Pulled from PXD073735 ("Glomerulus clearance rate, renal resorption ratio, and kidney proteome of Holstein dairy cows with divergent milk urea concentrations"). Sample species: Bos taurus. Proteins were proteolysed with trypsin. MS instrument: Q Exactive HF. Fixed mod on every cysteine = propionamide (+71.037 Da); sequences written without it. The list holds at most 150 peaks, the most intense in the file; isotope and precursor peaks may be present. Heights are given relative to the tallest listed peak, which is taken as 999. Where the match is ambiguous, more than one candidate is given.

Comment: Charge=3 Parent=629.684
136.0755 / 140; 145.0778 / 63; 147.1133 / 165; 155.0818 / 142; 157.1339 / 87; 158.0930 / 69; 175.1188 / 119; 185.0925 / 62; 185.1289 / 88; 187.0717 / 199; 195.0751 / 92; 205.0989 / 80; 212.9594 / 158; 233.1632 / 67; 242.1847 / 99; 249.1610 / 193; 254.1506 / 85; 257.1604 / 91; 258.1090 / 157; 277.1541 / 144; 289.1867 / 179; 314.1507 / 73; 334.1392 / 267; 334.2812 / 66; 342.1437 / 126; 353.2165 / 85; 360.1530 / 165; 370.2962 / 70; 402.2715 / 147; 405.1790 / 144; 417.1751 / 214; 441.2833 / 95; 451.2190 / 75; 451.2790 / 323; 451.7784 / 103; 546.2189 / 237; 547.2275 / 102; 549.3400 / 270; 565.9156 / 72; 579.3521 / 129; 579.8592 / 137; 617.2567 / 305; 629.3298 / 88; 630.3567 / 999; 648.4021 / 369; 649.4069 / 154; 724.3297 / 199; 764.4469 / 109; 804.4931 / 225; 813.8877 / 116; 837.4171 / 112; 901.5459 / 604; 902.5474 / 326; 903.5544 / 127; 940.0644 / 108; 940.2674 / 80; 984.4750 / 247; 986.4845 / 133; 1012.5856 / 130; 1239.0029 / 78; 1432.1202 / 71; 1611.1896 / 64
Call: (-17.03)-QTFGEAIKQPGVVFIAAK, probability 0.99
Mods: cyclisation to pyroglutamate on the N-terminus
Molecular formula: C89H139N21O24
Cleavages seen: 12 of 17
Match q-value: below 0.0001
Residues the ladder does not order: Q1-F3, K8-Q9, G11-V12
Peaks accounted for: y1 147.11, int PG 155.08, int AI-CO 157.13, a2 185.09, int AI 185.13, int GE 187.07, b2-H2O 195.08, int FG 205.10, int IK 242.18, int PGV 254.15, int KQ 257.16, int GEA 258.11, y3 289.19, int FGE 334.14, b3-H2O 342.14, int PGVV 353.22, b3 360.15, y4 402.27, int FGEA 405.18, b4 417.18, int AIKQ 441.28, y9++ 451.28, y9++ isotope 451.78, b5 546.22, b5 isotope 547.23, y5 549.34, y11++ 579.35, y11++ isotope 579.86, b6 617.26, y6 648.40, y6 isotope 649.41, y15++ 764.45, y8 804.49, y9 901.55, y9 isotope 902.55, y9 2nd isotope 903.55, b9 986.48, y10-NH3 1012.59